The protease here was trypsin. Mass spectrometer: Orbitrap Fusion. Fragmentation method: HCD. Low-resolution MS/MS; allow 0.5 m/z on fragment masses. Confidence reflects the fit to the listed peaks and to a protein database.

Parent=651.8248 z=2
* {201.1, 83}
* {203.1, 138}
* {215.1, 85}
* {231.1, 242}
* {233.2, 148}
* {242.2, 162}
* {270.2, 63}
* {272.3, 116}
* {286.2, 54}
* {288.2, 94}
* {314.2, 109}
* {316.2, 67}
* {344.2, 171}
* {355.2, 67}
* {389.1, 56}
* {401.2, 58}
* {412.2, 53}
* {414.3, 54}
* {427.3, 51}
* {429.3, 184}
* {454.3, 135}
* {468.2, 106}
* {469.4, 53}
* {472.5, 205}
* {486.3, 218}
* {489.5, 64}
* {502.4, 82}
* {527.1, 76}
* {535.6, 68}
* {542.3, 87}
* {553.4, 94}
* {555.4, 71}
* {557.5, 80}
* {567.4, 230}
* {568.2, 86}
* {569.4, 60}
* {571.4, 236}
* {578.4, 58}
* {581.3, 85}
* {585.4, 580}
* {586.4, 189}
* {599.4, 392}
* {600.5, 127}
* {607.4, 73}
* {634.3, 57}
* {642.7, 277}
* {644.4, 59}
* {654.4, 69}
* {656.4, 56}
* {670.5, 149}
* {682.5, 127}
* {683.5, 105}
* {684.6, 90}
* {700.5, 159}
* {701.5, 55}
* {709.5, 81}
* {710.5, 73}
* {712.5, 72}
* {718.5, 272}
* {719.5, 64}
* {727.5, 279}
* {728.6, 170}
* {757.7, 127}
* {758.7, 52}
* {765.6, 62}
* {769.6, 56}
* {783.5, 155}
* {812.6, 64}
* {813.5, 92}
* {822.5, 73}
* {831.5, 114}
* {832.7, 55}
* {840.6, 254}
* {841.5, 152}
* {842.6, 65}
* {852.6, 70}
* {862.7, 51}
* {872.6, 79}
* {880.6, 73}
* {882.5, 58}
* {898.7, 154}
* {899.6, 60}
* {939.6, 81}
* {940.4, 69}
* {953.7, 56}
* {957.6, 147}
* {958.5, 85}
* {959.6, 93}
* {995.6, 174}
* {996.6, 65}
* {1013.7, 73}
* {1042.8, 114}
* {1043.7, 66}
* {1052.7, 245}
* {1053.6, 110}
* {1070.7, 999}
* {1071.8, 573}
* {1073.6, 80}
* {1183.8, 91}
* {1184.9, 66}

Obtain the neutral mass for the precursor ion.
By the relation M = (m/z − 1.00728) × 2, M is 1301.635 Da.

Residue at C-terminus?
T (threonine).

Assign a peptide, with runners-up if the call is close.
DDLKLPTDDGLT
Confidence in the match: firm, 99%

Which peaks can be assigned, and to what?
| m/z | ion |
|---|---|
| 203.1 | a2 |
| 231.1 | b2 |
| 233.2 | y2 |
| 272.3 | y3-H2O |
| 316.2 | a3 |
| 344.2 | b3 |
| 454.3 | b4-H2O |
| 472.5 | b4 |
| 502.4 | y5-H2O |
| 557.5 | a5 |
| 567.4 | b5-H2O |
| 568.2 | b5-H2O isotope |
| 585.4 | b5 |
| 586.4 | b5 isotope |
| 682.5 | b6 |
| 718.5 | y7 |
| 719.5 | y7 isotope |
| 765.6 | b7-H2O |
| 783.5 | b7 |
| 813.5 | y8-H2O |
| 831.5 | y8 |
| 832.7 | y8 isotope |
| 880.6 | b8-H2O |
| 898.7 | b8 |
| 899.6 | b8 isotope |
| 959.6 | y9 |
| 995.6 | b9-H2O |
| 1013.7 | b9 |
| 1052.7 | b10-H2O |
| 1070.7 | b10 |
| 1071.8 | b10 isotope |
| 1183.8 | b11 |
| 1184.9 | b11 isotope |

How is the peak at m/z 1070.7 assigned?
m/z 1070.7, ion b10, the first 10 residues (DDLKLPTDDG), charge 1+.

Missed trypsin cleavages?
Yes, 1; the enzyme did not cut after K4.